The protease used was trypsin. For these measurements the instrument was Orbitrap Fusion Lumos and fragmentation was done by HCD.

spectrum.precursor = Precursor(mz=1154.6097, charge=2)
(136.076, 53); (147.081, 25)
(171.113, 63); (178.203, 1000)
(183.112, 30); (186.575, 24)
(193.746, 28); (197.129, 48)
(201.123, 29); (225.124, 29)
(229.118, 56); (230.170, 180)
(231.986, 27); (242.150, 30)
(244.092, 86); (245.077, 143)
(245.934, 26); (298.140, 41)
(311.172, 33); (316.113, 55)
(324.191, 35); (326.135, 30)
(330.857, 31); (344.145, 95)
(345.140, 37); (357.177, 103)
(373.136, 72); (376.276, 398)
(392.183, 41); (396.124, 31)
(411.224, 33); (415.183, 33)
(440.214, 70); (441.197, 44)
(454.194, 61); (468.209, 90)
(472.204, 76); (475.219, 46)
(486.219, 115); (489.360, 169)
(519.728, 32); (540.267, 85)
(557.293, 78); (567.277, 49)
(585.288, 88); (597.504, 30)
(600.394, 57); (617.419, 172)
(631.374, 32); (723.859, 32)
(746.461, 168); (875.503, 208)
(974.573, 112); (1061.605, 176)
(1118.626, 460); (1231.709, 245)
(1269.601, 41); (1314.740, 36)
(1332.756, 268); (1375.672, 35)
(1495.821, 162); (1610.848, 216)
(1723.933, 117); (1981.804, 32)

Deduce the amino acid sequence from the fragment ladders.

The neutral mass calculated from the precursor m/z 1154.6097 and charge 2+ is 2307.205 Da.

y ions: C-terminus first, starting mass water plus a proton (19.018):
y1 376.276: +357.258 = K(+229.16)
y2 489.360: +113.084 = L/I
y3 617.419: +128.059 = Q
y4 746.461: +129.042 = E
y5 875.503: +129.042 = E
y6 974.573: +99.070 = V
y7 1061.605: +87.032 = S
y8 1118.626: +57.021 = G
y9 1231.709: +113.083 = L/I
y10 1332.756: +101.047 = T
y11 1495.821: +163.065 = Y
y12 1610.848: +115.027 = D
y13 1723.933: +113.085 = L/I
How far from the last y ion to MH+? 584.28 = an unread stretch

b series from the N-terminal end, starting value H+ (1.007):
b2 171.113: +170.106 = maybe A + V, or G + L/I; order not shown
b3 242.150: +71.037 = A
b4 357.177: +115.027 = D
b5 486.219: +129.042 = E
b6 585.288: +99.069 = V

Putting the steps together: (170.106 Da)ADEVLDYTLGSVEEQLK[TMT6plex]. This is not a full sequence. L = Leu or Ile.

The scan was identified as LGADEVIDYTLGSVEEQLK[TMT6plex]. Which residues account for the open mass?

LG accounts for the 170.106 gap (calc. 170.106).
Calculated mass 2307.205 Da; observed 2307.205 Da.

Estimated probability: 0.99
Annotated peaks:
136.076,imm(Y)
171.113,b2
201.123,int EV-CO
229.118,int EV
230.170,intact tag
242.150,b3
244.092,int GAD
245.077,int DE
316.113,int ADE
326.135,int DEV-H2O
344.145,int DEV
357.177,b4
373.136,int GADE
376.276,y1
392.183,int IDY
415.183,int ADEV
468.209,b5-H2O
486.219,b5
489.360,y2
557.293,a6
567.277,b6-H2O
585.288,b6
600.394,y3-NH3
617.419,y3
746.461,y4
875.503,y5
974.573,y6
1061.605,y7
1118.626,y8
1231.709,y9
1314.740,y10-H2O
1332.756,y10
1495.821,y11
1610.848,y12
1723.933,y13